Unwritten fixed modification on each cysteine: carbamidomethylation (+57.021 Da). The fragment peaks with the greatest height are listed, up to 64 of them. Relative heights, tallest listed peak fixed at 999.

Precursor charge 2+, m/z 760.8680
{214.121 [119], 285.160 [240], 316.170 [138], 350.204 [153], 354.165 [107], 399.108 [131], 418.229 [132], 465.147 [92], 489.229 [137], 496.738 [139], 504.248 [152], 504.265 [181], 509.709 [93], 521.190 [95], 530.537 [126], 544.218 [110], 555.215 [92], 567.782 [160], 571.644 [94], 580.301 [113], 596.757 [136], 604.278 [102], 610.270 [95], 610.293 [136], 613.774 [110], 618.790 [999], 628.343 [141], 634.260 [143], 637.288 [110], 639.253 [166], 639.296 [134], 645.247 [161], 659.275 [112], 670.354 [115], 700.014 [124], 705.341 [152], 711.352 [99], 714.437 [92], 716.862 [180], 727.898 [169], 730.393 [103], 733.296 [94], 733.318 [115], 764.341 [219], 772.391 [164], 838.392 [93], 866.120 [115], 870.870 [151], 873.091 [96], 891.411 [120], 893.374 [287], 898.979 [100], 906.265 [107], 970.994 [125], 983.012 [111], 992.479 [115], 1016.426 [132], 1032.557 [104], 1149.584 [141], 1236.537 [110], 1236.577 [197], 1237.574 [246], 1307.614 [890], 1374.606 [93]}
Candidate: NVAPFVEMEWGNK (confidence 0.99)
Mods: none
Error: +5.6 ppm
Share of listed intensity explained: 39%
Backbone bonds with an ion: 7 of 12
Observed mass: 1519.721 Da
Peak assignments: 214.121 [b2] | 285.160 [b3] | 496.738 [y8^2] | 504.265 [y4] | 604.278 [PFVEM internal] | 610.270 [y10-17^2] | 618.790 [y10^2] | 628.343 [b6] | 764.341 [y6] | 893.374 [y7] | 1236.577 [y10] | 1237.574 [y10+i] | 1307.614 [y11] | 1374.606 [b12]

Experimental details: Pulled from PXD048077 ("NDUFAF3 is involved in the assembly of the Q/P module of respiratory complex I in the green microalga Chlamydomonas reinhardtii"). Organism(s): Chlamydomonas reinhardtii. Experimental condition: material: purified mitochondria; extract: immunoprecipitation eluate. The sample was digested using trypsin. Spectra were acquired on Q Exactive.